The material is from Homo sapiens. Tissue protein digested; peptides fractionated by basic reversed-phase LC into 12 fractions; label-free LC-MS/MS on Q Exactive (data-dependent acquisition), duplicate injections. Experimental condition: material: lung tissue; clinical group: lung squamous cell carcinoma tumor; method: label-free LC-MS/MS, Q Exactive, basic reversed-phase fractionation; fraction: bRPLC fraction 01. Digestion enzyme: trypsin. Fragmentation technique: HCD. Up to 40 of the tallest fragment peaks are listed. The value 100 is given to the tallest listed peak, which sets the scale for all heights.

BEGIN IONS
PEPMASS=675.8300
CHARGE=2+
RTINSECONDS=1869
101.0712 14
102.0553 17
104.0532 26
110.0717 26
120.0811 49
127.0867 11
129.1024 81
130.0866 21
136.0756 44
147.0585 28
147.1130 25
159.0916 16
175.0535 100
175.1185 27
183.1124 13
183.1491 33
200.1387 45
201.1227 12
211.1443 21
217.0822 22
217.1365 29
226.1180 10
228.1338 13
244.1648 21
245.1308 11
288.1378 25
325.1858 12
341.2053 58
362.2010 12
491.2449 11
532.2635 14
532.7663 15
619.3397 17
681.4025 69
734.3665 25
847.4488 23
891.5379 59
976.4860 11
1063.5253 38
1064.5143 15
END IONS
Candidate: (+43.01)-MISEIDKEGTGK [near certain, 99%]
Calculated monoisotopic mass: 1349.6497 Da; Intensity explained: 44%; Protein: Centrin-2 (CETN2, P41208); Location: 72-83; Residues the ladder does not order: G9-G11
What each peak is: 102.0553 imm. E; 104.0532 imm. M; 129.1024 y1-H2O; 130.0866 y1-NH3; 147.0585 a1; 147.1130 y1; 175.0535 b1; 288.1378 b2; 362.2010 y4; 491.2449 y5; 532.2635 y10 2+; 532.7663 y10 2+ M+1; 619.3397 y6; 734.3665 y7; 847.4488 y8; 976.4860 y9; 1063.5253 y10